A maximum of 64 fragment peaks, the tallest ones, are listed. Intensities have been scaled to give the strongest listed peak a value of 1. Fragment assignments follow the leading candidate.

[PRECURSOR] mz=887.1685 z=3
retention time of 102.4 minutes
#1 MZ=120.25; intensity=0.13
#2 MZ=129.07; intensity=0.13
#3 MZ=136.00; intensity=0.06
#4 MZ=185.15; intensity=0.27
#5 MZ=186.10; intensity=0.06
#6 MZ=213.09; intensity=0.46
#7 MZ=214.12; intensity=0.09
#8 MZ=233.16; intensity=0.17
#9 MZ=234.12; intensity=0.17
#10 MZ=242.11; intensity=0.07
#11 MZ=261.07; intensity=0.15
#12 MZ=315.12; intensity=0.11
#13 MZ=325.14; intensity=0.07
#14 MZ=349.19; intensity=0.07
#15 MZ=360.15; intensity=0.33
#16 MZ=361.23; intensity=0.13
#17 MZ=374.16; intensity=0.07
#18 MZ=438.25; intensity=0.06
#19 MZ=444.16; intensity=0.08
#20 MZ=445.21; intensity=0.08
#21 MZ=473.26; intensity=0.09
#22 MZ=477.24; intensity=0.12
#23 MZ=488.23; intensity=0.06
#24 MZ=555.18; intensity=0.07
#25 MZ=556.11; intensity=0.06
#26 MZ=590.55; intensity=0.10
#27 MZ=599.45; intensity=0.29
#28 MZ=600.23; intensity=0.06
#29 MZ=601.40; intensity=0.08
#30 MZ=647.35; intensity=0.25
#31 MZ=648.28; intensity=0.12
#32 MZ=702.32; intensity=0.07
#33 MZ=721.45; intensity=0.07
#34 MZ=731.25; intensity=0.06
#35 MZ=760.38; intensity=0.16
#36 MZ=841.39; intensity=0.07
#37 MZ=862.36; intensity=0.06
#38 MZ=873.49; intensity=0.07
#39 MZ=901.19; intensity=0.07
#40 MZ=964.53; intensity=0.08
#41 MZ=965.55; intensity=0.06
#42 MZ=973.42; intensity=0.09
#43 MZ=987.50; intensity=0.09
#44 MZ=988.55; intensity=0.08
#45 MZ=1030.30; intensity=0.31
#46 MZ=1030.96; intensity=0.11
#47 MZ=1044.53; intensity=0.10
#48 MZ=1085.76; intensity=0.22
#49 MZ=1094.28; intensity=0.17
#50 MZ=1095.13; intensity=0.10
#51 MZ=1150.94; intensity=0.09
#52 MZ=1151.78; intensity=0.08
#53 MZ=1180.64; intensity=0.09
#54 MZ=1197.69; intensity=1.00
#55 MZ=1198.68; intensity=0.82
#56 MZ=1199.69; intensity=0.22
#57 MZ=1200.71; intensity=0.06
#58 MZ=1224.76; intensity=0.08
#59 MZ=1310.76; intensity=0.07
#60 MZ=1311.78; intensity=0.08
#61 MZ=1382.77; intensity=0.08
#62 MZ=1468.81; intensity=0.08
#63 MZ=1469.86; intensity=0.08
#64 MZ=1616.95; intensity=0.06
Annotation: 120.25 is imm. F | 129.07 is y1-H2O | 185.15 is a2 | 213.09 is b2 | 234.12 is y2 | 349.19 is y3 | 360.15 is b3 | 473.26 is b4 | 477.24 is y4 | 599.45 is y11²⁺ | 601.40 is b5 | 647.35 is y6 | 648.28 is y6 isotope | 760.38 is y7 | 841.39 is b9-H2O | 873.49 is y8 | 901.19 is y17²⁺ | 964.53 is y19-NH3²⁺ or y19-H2O²⁺ | 973.42 is y19²⁺ | 987.50 is y9 | 1030.30 is y21²⁺ | 1044.53 is b11 | 1094.28 is y22²⁺ | 1150.94 is y23²⁺ | 1180.64 is y11-NH3 | 1197.69 is y11 | 1198.68 is y11 isotope | 1310.76 is y12 | 1468.81 is y14 | 1469.86 is y14 isotope
Shortlist:
1. VLFLQGGGSGQFSAIPLNLIGLKDSK	99%
Monoisotopic mass: 2658.4745 Da
Explained intensity: 66%
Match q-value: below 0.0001
Observed mass: 2658.484 Da

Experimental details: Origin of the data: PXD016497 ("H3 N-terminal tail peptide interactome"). The sample material stems from Xenopus laevis. Recorded for this sample: material: egg extract; extract: biotinylated H3.3 N-terminal tail peptide pull-down, streptavidin beads. Peptides were generated by digestion with trypsin. Measured on Orbitrap Fusion (HCD). Fragment tolerance: 0.5 m/z.